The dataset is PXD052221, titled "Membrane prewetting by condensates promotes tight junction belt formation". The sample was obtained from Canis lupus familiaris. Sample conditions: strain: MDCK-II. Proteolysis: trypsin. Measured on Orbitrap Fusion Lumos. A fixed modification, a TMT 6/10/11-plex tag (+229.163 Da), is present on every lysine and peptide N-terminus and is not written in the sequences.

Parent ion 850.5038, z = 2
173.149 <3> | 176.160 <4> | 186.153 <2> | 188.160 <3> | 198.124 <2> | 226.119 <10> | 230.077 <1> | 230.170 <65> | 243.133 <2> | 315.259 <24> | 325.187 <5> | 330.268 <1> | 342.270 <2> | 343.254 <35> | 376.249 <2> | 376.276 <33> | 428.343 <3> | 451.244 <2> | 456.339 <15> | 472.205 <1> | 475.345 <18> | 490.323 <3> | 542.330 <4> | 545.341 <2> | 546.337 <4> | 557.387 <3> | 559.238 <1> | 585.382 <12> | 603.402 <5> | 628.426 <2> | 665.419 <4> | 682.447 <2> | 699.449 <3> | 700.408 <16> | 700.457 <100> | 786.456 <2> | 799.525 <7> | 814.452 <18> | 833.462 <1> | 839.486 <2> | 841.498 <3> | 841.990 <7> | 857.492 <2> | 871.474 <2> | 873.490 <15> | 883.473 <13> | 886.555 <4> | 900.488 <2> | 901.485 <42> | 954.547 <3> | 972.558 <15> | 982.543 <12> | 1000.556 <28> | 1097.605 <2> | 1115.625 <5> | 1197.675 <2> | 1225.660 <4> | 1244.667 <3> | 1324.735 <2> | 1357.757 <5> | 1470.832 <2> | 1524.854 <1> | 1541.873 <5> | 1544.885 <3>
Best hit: ILEDNSVPQVK
How sure: 99%
Monoisotopic mass: 1698.9922 Da | Backbone bonds with an ion: 10 of 10 | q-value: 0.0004 | Observed mass: 1698.993 Da
Fragment matches: 376.276 -> y1+; 475.345 -> y2+; 603.402 -> y3+; 700.457 -> y4+; 799.525 -> y5+; 886.555 -> y6+; 1115.625 -> y8+; 1244.667 -> y9+; 1357.757 -> y10+; 343.254 -> b1+; 456.339 -> b2+; 585.382 -> b3+; 700.408 -> b4+; 814.452 -> b5+; 901.485 -> b6+; 1000.556 -> b7+; 1097.605 -> b8+; 1225.660 -> b9+; 1324.735 -> b10+; 682.447 -> y4-H2O+; 883.473 -> b6-H2O+; 982.543 -> b7-H2O+; 315.259 -> a1+; 428.343 -> a2+; 557.387 -> a3+; 786.456 -> a5+; 873.490 -> a6+; 972.558 -> a7+; 1197.675 -> a9+; 841.498 -> prec-H2O++; 841.990 -> prec-NH3++; 198.124 -> int PQ-CO; 226.119 -> int PQ; 230.077 -> int DN; 243.133 -> int LE; 325.187 -> int VPQ; 472.205 -> int LEDN; 230.170 -> whole tag